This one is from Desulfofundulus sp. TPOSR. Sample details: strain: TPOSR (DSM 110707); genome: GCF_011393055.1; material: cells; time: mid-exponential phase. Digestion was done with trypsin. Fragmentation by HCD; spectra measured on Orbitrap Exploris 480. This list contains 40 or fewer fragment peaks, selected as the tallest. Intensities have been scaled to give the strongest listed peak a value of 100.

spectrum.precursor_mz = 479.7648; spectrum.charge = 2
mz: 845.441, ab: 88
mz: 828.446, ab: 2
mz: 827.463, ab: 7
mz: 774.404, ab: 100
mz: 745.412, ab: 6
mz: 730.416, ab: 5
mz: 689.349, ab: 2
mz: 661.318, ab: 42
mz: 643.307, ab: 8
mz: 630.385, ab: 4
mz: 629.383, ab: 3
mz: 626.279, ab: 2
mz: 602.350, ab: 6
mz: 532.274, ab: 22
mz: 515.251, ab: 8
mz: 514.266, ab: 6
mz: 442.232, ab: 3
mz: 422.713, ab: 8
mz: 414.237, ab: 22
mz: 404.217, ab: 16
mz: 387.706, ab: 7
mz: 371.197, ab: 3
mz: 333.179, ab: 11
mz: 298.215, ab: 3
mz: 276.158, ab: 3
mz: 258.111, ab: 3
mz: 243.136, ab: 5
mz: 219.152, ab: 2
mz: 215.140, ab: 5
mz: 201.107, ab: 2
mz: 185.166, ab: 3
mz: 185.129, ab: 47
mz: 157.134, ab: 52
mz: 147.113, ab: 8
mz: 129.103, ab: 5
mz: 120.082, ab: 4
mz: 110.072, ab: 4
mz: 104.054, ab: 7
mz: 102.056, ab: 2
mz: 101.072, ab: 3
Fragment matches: imm Q (101.072), imm E (102.056), y1-18 (129.103), y1 (147.113), a2 (157.134), b2 (185.129), int(LE-28) (215.140), int(LE) (243.136), int(EQ) (258.111), y2 (276.158), b3 (298.215), y3 (333.179), int(LEQ) (371.197), y7^2+ (387.706), y4 (404.217), int(ALEQ) (442.232), y5-18 (514.266), y5-17 (515.251), y5 (532.274), y6-18 (643.307), y6 (661.318), y7 (774.404), y8 (845.441)
Rank 1: IALEQAGEK
Match probability: 99%
Modifications: none | Chemical formula: C41H71N11O15 | Calculated mass: 957.5131 Da | Error: +2.0 ppm | Share of listed intensity explained: 83% | Bond coverage: 8 of 8 | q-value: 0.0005 | Observed mass: 957.515 Da | Order taken from the database: none